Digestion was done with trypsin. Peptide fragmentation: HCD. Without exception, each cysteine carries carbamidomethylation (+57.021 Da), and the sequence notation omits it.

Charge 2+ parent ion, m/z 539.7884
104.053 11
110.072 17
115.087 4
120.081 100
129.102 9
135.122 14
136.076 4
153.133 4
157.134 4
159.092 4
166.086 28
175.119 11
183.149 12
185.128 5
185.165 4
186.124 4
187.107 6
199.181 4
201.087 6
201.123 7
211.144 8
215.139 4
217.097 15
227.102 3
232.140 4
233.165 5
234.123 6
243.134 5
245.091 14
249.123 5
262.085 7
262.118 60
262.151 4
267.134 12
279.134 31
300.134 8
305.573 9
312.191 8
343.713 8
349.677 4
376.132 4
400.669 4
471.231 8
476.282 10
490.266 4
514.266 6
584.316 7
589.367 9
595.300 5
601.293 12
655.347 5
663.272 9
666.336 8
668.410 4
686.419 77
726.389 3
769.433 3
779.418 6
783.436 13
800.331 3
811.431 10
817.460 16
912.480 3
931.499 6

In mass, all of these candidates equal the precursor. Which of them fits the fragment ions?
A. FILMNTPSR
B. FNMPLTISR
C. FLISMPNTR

Which one? B, FNMPLTISR. Count the b and y ions that match: 3 for A, 9 for B and 2 for C.

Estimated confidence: 99%
What each peak is:
imm. M 104.053
imm. F 120.081
y1 175.119
internal PL-CO 183.149
internal IS 201.123
internal PL 211.144
internal LT 215.139
a2 234.123
b2-NH3 245.091
b2 262.118
y2 262.151
internal PLT 312.191
y6^2 343.713
b3-NH3 376.132
y4 476.282
y5 589.367
y6-H2O 668.410
y6 686.419
y7 817.460
y8 931.499